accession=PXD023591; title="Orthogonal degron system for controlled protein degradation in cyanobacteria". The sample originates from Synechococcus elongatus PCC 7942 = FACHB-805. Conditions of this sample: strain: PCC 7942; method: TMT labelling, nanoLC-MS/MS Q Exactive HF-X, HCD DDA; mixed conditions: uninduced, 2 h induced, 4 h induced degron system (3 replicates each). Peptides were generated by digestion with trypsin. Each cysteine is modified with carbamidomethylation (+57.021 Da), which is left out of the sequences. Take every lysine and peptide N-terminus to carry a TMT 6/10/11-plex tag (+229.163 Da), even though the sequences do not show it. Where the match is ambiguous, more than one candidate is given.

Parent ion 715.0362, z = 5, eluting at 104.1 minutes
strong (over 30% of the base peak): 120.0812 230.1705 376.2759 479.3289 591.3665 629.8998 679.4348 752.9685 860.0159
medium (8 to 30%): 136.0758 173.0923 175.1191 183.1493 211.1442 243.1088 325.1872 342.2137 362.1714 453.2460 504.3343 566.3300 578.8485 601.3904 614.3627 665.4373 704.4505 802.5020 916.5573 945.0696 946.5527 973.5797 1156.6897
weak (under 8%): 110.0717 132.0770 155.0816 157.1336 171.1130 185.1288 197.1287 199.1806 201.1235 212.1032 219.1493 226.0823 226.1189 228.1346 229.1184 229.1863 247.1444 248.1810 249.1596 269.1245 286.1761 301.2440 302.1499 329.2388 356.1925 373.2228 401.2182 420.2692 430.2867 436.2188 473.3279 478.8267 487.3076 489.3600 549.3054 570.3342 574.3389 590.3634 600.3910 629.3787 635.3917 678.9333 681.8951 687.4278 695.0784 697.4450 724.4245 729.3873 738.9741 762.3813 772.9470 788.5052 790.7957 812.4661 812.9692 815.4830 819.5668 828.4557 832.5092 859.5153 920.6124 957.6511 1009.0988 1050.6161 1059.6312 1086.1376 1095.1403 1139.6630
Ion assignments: y1 +K = 376.2759; y2 +Q = 504.3343; y3 +S = 591.3665; y4 +I = 704.4505; y5 +Q = 832.5092; y6 +N = 946.5527; y7 +I = 1059.6312; y8 +P = 1156.6897; y8++ = 578.8485; y9++ +L = 635.3917; b1 +V = 329.2388; b2 +T = 430.2867; b3 +G = 487.3076; b4 +L = 600.3910; b5 +K = 957.6511; b5++ = 479.3289; b7++ +PF = 601.3904; b8++ +G = 629.8998; b9++ +V = 679.4348; b10++ +F = 752.9685; b11++ +V = 802.5020; b12++ +D = 860.0159; b13++ +L = 916.5573; b14++ +G = 945.0696; b15++ +G = 973.5797; b16++ +A = 1009.0988; b18++ +TA = 1095.1403; y3-NH3 = 574.3389; y4-NH3 = 687.4278; y5-NH3 = 815.4830; y8-NH3 = 1139.6630; y8-NH3++ = 570.3342; b17-H2O++ = 1050.6161; b18-H2O++ = 1086.1376; a1 = 301.2440; internal AT-H2O = 155.0816; internal AL-CO = 157.1336; internal GL = 171.1130; internal AT = 173.0923; internal LP-CO = 183.1493; internal AL = 185.1288; internal IS = 201.1235; internal LP = 211.1442; internal VF-CO = 219.1493; internal IN = 228.1346; internal DL = 229.1184; internal NQ = 243.1088; internal VF = 247.1444; internal TAL = 286.1761; internal PFG = 302.1499; internal PIN = 325.1872; internal INQ = 356.1925; internal FVD = 362.1714; internal PFGV = 401.2182; internal PINQ = 453.2460; internal PINQI = 566.3300; immonium F = 120.0812; cleaved tag = 230.1705
Call: VTGLKPFGVFVDLGGATALLPINQISQK
Probability correct: 99%
Competing matches: none
Modified residues: only the fixed ones; Calculated monoisotopic mass: 3570.1158 Da; Precursor mass error: +8.1 ppm; Backbone bonds with an ion: 25 of 27; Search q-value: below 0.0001; Protein match: Small ribosomal subunit protein bS1 (rpsA, O33698); Location: 200-227; Taxon: Synechococcus elongatus; Measured neutral mass: 3570.145 Da; Order not shown by the fragments: P6-F7, T17-A18